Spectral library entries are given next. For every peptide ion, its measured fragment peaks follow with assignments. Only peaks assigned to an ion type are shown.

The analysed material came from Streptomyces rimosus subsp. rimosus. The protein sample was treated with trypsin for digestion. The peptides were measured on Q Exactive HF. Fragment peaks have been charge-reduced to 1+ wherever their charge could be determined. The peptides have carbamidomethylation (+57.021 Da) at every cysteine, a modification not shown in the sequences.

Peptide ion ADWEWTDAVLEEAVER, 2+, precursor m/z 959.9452
159.0788   340 = a2
159.0922   7643 = Imm-W
171.1131   402 = internal AV
175.1197   1884 = y1
187.0719   609 = b2
201.1240   566 = internal VE-CO
215.1392   450 = internal LE-CO
229.1188   534 = internal VE
243.1342   501 = internal LE
284.1977   647 = internal AVL
288.1219   1012 = internal TDA
300.1557   484 = internal EAV
302.1144   597 = internal DW
304.1623   691 = y2
316.1306   2420 = internal WE
355.1407   995 = b3-H2O
373.1517   2514 = b3
399.2258   348 = internal DAVL
403.2315   551 = y3
429.1971   357 = internal EEAV
431.1572   755 = internal DWE
474.2020   1108 = a4
474.2701   1558 = y4
502.1953   2780 = b4
603.3162   1847 = y5
688.2683   637 = b5
700.3552   1236 = y12-H2O^2
714.3508   467 = y6-H2O
732.3538   2843 = y6
789.3160   364 = b6
845.4418   6846 = y7
944.5076   3574 = y8
1015.5451   4319 = y9
1130.5724   5574 = y10
1231.6206   9999 = y11
1399.6945   516 = y12-H2O
1417.6995   7933 = y12
1546.7438   1831 = y13
ID confidence: 99%

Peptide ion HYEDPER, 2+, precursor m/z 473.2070
70.0661   2375 = Imm-P
84.0452   187 = Imm-E-H2O
102.0546   256 = Imm-E
110.0719   9999 = Imm-H
112.0871   748 = Imm-R-NH3
136.0761   1759 = Imm-Y
157.1083   172 = y1-H2O
158.0923   529 = y1-NH3
175.1195   5576 = y1
273.1356   1633 = a2
301.1305   1106 = b2
384.1854   516 = y3-NH3
401.2154   5834 = y3
412.1638   387 = b3-H2O
545.1992   927 = b4
645.2833   674 = y5
808.3466   1207 = y6
ID confidence: 90%